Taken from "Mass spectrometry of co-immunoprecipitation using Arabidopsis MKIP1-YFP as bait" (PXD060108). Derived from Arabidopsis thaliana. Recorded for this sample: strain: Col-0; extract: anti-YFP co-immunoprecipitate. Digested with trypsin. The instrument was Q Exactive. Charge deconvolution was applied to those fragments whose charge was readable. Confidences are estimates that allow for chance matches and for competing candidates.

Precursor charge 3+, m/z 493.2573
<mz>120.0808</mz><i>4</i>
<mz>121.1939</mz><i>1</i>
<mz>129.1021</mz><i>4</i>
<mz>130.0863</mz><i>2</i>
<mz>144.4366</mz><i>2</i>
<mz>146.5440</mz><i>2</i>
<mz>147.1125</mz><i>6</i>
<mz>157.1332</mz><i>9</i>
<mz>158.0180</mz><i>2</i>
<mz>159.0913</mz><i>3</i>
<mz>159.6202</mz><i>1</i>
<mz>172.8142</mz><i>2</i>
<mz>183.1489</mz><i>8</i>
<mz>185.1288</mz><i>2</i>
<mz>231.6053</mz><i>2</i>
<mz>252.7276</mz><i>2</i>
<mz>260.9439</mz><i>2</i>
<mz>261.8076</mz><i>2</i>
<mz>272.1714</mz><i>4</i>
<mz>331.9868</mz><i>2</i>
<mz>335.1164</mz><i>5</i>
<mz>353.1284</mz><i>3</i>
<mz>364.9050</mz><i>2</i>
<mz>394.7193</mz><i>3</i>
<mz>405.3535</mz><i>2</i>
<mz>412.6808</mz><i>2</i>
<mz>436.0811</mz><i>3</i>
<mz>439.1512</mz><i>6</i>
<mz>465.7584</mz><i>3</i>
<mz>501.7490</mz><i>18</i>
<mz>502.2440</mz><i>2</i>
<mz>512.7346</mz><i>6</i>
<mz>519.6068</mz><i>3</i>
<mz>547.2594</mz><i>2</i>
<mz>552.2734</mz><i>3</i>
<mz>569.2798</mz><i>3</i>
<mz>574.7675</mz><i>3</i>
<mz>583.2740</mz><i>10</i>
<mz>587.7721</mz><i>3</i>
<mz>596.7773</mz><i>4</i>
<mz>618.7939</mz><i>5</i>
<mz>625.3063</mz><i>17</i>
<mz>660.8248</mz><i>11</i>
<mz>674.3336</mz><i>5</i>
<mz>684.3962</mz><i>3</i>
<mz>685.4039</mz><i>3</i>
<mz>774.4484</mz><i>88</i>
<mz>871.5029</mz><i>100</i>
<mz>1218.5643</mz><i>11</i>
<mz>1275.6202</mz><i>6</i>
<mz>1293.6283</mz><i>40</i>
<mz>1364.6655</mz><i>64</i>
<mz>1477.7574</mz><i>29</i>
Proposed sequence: no reliable match
Neutral mass: 1476.750 Da